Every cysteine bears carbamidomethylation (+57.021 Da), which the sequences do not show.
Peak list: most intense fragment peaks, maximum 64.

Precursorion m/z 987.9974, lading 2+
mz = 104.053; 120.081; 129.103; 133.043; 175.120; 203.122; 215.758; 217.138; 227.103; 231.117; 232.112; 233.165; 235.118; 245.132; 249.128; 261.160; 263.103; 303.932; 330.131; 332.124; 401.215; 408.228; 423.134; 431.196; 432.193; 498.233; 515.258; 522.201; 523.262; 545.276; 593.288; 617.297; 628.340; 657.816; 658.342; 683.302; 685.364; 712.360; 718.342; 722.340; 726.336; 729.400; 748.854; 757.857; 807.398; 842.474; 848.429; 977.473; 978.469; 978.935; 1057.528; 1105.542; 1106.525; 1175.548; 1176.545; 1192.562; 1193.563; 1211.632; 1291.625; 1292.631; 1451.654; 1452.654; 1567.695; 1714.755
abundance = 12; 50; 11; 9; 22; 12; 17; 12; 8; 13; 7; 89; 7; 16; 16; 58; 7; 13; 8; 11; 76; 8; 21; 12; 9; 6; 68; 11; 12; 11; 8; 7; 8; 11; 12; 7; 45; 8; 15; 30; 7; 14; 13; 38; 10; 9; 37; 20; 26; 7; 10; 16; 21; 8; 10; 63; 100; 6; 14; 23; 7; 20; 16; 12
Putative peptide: MVEEKTPEIQEEAVLMV [almost certain, 99%]
PTMs: none | Monoisotopic mass: 1973.9690 Da | Mass error: +5.7 ppm | Backbone bonds with an ion: 9 of 16 | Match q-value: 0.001 | Protein match: Caldesmon 1 (Cald1, E9QA15) | Species: Mus musculus | Measured neutral mass: 1973.980 Da | Residues the ladder does not order: M1-V2, E3-K5, P7-I9, Q10-E11, M16-V17
Ion assignments: imm(M) = 104.05; a2 = 203.12; b2 = 231.12; y2 = 249.13; b5 = 617.30; b11^2+ = 657.82; b6 = 718.34; b12^2+ = 722.34; b13-H2O^2+ = 748.85; b13^2+ = 757.86; b14^2+ = 807.40; b9 = 1057.53

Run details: The sample was prepared from Mus musculus. Peptides were produced with trypsin as the protease. Fragmentation: HCD; instrument: Q Exactive HF-X.